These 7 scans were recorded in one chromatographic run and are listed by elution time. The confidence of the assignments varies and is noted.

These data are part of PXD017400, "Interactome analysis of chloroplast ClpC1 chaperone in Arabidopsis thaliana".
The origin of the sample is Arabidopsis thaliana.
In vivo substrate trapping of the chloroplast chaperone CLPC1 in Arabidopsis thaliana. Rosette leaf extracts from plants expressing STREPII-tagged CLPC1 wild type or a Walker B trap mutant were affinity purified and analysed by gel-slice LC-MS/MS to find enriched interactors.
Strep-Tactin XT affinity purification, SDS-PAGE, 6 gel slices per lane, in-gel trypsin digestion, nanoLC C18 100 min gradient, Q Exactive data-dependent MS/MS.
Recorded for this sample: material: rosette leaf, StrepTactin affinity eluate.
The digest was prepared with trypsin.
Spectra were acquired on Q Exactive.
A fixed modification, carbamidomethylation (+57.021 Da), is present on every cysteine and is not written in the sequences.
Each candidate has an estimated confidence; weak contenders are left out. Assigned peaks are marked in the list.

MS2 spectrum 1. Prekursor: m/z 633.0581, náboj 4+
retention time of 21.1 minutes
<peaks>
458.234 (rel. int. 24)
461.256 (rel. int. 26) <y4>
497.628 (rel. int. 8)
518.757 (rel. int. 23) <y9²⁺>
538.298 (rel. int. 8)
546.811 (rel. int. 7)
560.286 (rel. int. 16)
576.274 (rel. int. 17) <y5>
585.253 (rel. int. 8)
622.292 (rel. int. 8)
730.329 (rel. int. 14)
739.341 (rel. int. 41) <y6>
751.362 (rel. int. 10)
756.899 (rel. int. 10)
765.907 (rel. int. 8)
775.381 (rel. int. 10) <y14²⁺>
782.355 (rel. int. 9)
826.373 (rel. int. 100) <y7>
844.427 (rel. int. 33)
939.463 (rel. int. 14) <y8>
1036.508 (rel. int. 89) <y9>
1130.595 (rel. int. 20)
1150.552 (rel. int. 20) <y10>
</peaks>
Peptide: ANQGLTHEEPSSKNPLSYDTQGR, probability 0.90

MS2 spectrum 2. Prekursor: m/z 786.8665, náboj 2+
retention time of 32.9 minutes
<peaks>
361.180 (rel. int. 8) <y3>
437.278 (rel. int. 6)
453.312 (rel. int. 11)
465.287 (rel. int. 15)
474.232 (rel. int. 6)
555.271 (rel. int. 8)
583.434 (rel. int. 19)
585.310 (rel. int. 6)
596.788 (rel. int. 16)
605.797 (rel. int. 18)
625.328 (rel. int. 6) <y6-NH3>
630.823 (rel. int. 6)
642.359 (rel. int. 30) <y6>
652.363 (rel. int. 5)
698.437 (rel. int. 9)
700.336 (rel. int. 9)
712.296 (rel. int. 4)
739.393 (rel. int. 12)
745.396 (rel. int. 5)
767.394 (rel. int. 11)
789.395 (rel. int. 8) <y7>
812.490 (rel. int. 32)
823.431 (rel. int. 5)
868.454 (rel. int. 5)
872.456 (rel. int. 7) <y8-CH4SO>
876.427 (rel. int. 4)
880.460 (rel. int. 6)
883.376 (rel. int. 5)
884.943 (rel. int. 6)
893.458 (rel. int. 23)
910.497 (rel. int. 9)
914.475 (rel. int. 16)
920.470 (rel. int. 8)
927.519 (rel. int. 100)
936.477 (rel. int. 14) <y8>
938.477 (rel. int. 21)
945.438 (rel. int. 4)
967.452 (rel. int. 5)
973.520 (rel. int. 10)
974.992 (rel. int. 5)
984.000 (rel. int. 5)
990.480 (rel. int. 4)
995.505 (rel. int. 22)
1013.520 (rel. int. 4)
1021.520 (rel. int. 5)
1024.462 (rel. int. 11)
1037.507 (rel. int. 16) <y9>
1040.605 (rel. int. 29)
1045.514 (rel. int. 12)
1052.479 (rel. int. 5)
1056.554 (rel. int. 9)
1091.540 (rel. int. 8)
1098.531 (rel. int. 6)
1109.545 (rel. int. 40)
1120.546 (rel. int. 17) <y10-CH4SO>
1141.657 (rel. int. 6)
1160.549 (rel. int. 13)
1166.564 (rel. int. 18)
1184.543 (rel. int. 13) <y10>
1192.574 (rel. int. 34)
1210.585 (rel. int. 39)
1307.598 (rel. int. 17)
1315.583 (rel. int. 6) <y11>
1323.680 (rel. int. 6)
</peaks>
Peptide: GSLMM(ox)TFM(ox)PAIGER, probability 0.90

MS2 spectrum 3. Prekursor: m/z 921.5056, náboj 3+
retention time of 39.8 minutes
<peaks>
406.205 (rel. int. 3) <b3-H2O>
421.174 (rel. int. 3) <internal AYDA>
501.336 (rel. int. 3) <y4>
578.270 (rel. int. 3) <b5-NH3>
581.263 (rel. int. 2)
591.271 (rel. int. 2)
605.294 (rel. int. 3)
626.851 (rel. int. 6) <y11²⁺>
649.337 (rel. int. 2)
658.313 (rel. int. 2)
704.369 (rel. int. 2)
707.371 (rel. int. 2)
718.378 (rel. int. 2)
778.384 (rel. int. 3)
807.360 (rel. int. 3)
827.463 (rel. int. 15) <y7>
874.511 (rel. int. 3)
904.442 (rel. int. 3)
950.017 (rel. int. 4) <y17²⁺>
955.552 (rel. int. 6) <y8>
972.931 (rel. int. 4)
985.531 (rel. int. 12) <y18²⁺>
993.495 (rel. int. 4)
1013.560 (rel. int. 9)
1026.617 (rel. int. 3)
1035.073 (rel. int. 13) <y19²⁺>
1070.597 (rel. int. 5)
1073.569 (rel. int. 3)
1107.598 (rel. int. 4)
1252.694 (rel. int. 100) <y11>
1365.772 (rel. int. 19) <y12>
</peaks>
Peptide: IFYGNVVAYDAALLPEAKPNDLQIK, probability 0.90

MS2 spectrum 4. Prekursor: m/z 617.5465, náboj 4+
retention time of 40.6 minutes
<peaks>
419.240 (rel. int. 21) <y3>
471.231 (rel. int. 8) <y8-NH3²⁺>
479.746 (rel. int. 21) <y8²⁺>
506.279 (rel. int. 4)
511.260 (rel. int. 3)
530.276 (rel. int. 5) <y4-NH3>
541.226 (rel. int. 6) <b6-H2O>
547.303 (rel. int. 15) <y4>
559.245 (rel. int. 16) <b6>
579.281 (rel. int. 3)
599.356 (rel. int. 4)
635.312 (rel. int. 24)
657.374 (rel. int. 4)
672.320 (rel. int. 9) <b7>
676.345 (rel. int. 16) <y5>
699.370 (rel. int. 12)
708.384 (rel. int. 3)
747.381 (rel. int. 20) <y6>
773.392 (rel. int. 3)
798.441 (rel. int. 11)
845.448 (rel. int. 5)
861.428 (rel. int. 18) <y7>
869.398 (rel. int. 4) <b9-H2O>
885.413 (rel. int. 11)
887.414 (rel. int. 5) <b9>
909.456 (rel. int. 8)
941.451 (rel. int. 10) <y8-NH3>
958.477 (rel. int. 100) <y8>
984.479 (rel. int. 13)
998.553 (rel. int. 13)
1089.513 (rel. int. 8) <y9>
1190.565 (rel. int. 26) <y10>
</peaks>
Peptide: SAAEEALQSFSGVTMPNAEQPFR, probability 0.99

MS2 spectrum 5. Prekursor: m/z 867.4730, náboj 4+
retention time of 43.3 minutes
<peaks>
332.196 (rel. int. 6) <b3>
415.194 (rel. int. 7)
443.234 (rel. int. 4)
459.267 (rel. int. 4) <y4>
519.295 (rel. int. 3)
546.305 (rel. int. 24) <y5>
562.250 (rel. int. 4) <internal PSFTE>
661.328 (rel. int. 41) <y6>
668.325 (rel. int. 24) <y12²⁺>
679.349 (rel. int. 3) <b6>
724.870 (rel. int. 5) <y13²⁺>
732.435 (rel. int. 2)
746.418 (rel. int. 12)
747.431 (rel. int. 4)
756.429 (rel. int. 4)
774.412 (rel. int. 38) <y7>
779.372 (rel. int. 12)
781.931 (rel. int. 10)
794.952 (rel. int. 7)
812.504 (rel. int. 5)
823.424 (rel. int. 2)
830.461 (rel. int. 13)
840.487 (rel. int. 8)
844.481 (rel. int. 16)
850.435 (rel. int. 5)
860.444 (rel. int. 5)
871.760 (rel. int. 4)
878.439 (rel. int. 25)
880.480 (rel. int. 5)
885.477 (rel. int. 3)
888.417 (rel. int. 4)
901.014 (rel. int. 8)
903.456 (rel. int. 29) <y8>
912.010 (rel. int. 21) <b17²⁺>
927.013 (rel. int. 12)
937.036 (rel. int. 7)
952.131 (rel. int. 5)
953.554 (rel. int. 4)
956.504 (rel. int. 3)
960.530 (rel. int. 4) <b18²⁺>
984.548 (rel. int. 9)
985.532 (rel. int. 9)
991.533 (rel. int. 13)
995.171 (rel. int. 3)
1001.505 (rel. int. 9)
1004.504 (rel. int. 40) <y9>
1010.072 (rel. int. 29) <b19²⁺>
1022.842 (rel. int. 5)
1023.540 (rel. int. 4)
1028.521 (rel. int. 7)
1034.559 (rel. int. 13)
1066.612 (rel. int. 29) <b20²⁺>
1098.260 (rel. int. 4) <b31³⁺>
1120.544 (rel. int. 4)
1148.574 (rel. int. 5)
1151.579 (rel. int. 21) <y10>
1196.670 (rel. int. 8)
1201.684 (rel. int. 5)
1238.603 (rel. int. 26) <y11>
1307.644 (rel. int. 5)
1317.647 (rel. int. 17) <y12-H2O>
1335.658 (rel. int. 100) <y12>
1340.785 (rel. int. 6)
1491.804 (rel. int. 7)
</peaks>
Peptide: LFAPYSIFKGKAALSVEPVLPSFTEIDSGNLR, probability 0.90

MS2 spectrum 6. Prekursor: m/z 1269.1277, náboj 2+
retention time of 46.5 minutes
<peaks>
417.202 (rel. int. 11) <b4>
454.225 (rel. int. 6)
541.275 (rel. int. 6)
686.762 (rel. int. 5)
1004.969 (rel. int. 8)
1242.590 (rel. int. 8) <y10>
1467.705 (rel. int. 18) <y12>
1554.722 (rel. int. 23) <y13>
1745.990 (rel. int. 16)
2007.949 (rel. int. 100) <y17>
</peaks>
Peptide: LSTDIPLNESPQALFDEYLEDK, probability 0.60; something else, probability 0.40

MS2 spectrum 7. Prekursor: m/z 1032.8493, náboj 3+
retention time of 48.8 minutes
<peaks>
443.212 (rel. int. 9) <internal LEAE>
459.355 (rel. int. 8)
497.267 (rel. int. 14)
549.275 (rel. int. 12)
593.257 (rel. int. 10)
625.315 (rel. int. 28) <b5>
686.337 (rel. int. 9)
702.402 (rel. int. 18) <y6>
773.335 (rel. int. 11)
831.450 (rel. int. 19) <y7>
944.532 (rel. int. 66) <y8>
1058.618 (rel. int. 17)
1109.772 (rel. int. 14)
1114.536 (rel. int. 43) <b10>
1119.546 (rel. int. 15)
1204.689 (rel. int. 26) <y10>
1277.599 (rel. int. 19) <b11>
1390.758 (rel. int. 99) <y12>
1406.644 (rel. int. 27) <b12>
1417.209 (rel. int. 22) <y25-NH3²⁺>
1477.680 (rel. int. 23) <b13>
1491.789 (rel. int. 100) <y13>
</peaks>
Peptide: VM(ox)IHQPASSFYEAQTGEFILEAEELLK, probability 0.90